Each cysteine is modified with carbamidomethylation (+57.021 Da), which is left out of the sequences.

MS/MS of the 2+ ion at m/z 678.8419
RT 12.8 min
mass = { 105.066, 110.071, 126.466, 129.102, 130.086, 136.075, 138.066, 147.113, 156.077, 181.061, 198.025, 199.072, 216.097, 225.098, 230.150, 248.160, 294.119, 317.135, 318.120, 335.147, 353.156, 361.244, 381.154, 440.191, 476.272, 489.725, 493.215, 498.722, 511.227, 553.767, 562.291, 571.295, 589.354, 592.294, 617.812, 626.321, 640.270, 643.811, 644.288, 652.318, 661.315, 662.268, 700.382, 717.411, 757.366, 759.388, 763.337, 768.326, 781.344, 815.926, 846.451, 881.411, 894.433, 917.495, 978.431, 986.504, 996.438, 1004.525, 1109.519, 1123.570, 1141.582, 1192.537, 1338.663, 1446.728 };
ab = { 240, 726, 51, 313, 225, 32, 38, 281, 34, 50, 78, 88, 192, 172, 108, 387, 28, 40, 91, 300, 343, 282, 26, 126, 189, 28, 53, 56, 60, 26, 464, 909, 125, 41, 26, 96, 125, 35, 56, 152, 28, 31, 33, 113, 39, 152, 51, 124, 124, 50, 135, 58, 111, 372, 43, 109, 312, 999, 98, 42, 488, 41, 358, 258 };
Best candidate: SQHSAEQLDLTK
Estimated confidence: 99%
Chemical formula: C56H93N17O22; Mass error: +0.8 ppm; Matched intensity: 78%; Bond coverage: 10 of 11; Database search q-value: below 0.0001; Source protein: ABC transporter domain-containing protein (SMACR_05099, A0A8S8ZWU8); Position in protein: 463-474; Protein's organism: Sordaria macrospora; Measured neutral mass: 1355.669 Da; Termini: one end was not made by the enzyme; Order taken from the database: S1-Q2
Annotation:
* 147.113 = y1
* 248.160 = y2
* 361.244 = y3
* 476.272 = y4
* 589.354 = y5
* 717.411 = y6
* 846.451 = y7
* 917.495 = y8
* 1004.525 = y9
* 1141.582 = y10
* 571.295 = y10(2+)
* 216.097 = b2
* 353.156 = b3
* 440.191 = b4
* 511.227 = b5
* 640.270 = b6
* 768.326 = b7
* 881.411 = b8
* 996.438 = b9
* 498.722 = b9(2+)
* 1109.519 = b10
* 129.102 = y1-H2O
* 130.086 = y1-NH3
* 230.150 = y2-H2O
* 700.382 = y6-NH3
* 1123.570 = y10-H2O
* 562.291 = y10-H2O(2+)
* 626.321 = y11-H2O(2+)
* 199.072 = b2-NH3
* 335.147 = b3-H2O
* 493.215 = b5-H2O
* 978.431 = b9-H2O
* 225.098 = int. HS
* 110.071 = imm H

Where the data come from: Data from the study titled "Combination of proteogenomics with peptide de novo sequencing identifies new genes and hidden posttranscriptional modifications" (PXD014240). The sample material stems from Sordaria macrospora. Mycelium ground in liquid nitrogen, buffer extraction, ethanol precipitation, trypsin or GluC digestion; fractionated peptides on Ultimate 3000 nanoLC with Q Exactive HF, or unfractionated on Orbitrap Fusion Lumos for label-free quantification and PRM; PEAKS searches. Recorded for this sample: strain: R19027 (wild type); genotype: wild type; genome: PRJNA391581; material: mycelium; time: 7 days; medium: BMM liquid medium; method: trypsin digestion, pH 8. Proteolysis: trypsin.